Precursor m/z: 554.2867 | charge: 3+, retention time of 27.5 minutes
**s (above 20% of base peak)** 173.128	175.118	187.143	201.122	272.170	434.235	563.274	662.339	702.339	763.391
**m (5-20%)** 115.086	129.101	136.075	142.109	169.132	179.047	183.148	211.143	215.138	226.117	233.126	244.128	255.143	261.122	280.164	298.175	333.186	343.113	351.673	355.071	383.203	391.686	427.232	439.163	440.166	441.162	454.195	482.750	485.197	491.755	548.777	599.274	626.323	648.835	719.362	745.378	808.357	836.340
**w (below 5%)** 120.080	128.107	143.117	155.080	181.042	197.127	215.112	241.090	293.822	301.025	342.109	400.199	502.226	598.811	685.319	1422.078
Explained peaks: 169.132 internal PV-CO | 173.128 a2 | 175.118 y1 | 197.127 internal PV | 201.122 b2 | 215.112 y2-NH3 | 244.128 internal DK | 280.164 internal PVT-H2O | 298.175 internal PVT | 333.186 y3 | 351.673 b7++ | 391.686 b8-NH3++ | 400.199 b8++ | 434.235 y4 | 563.274 y5 | 662.339 y6 | 685.319 b7-NH3 | 702.339 b7 | 745.378 y7-H2O | 763.391 y7
Suggested sequence: SIDKSGNPVTVETTGR, 0.99
Chemical formula: C68H117N21O27
Backbone bonds with an ion: 9 of 15
From protein: Chorismate synthase (aroC, A0A0K2GA01)
Protein's organism: Nitrospira moscoviensis
Residues the ladder does not order: S1-I2, D3-N7, T14-G15

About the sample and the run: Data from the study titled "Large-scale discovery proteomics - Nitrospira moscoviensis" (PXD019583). Sample organism: Nitrospira moscoviensis. Sample details: run type: fraction series; strain: M-1; genome: NZ_CP011801.1; material: cells; medium: NOB mineral salts medium with nitrite; setting: membrane bioreactor, steady state; extract: soluble protein fraction, high pH reversed-phase fractionated; fraction: high pH fraction 2. Peptides were generated by digestion with trypsin. Spectrometer: Q Exactive.